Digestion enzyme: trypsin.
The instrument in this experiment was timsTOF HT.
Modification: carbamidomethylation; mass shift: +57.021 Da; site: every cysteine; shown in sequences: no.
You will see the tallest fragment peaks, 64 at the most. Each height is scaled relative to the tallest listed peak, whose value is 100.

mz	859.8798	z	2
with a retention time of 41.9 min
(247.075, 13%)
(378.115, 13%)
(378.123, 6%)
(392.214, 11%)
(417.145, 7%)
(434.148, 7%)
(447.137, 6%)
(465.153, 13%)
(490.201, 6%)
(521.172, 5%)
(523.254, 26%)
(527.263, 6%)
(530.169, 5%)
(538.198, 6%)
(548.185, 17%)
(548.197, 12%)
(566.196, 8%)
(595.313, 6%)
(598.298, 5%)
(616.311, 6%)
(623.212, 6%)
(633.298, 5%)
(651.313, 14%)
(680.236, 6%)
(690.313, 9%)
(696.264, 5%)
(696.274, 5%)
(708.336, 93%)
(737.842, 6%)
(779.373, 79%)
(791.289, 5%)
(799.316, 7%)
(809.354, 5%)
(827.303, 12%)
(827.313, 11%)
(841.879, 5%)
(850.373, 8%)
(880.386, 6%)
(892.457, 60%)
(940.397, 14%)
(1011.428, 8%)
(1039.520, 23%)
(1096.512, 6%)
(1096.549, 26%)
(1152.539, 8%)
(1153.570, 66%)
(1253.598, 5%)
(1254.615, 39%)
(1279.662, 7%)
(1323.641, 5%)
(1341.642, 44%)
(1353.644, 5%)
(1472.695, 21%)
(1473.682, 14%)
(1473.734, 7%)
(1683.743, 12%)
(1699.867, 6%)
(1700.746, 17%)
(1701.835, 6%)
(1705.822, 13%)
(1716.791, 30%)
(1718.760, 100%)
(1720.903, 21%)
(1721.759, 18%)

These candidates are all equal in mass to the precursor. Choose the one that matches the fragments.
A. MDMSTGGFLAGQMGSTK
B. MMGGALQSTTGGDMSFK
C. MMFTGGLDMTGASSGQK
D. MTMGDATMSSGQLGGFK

Answer: A
Matched b and y ions: 21 for A, 0 for B, 0 for C and 0 for D.

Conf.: high
Ions assigned: b(2) 247.075 | b(3) 378.115 | y(4) 392.214 | b(4)-H2O 447.137 | b(4) 465.153 | y(5) 523.254 | a(5) 538.198 | b(5)-H2O 548.185 | b(5) 566.196 | b(6) 623.212 | y(6)-H2O 633.298 | y(6) 651.313 | b(7) 680.236 | y(7) 708.336 | y(8) 779.373 | a(8) 799.316 | b(8) 827.303 | y(9) 892.457 | b(9) 940.397 | b(10) 1011.428 | y(10) 1039.520 | y(11) 1096.549 | y(12) 1153.570 | y(13) 1254.615 | y(14)-H2O 1323.641 | y(14) 1341.642 | y(15) 1472.695 | precursor 1718.760